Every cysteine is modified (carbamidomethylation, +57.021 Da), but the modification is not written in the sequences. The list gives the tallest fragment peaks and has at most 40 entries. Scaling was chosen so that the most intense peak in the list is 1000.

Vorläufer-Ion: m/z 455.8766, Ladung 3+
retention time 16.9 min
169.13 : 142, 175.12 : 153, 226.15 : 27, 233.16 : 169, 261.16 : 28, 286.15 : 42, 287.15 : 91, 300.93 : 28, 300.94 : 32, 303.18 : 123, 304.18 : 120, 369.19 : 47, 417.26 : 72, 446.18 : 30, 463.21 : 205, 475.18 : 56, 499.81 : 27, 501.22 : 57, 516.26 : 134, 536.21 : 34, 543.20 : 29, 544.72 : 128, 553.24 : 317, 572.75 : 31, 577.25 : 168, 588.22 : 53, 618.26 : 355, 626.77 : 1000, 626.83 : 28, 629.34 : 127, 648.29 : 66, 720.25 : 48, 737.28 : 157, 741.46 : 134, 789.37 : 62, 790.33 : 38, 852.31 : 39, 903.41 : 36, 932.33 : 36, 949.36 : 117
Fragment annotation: y1+ +R = 175.12, y2+ +Q = 303.18, y3+ +C = 463.21, y4+ +N = 577.25, y5+ +C = 737.28, y6+ +D = 852.31, y7+ +P = 949.36, y7++ = 475.18, y8++ +R = 553.24, y9++ +F = 626.77, b2+ +LF = 261.16, b3+ +R = 417.26, b5+ +PD = 629.34, b6+ +C = 789.37, b7+ +N = 903.41, y2-NH3+ = 286.15, y3-NH3+ = 446.18, y5-NH3+ = 720.25, y7-NH3+ = 932.33, y8-NH3++ = 544.72, y9-NH3++ = 618.26, a2+ = 233.16, internal FR = 304.18, internal RPD = 369.19, internal FRPD = 516.26
Best candidate: LFRPDCNCQR
Confidence: confident, 99%
Mods: only the fixed ones
Elemental formula: C55H88N20O17S2
Precursor mass error: +0.1 ppm
Intensity explained: 82%
Cleavages seen: 9 of 9
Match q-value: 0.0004
Observed mass: 1364.608 Da

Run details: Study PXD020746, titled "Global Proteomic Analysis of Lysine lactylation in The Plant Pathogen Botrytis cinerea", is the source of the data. Recorded for this sample: organism: Botrytis cinerea; strain: B05.10; material: mycelium; genotype: wild type; medium: YEPD; extract: anti-lactyllysine enriched tryptic peptides. The digest was prepared with trypsin. The fragmentation method was HCD, and the measurements were made on Q Exactive HF.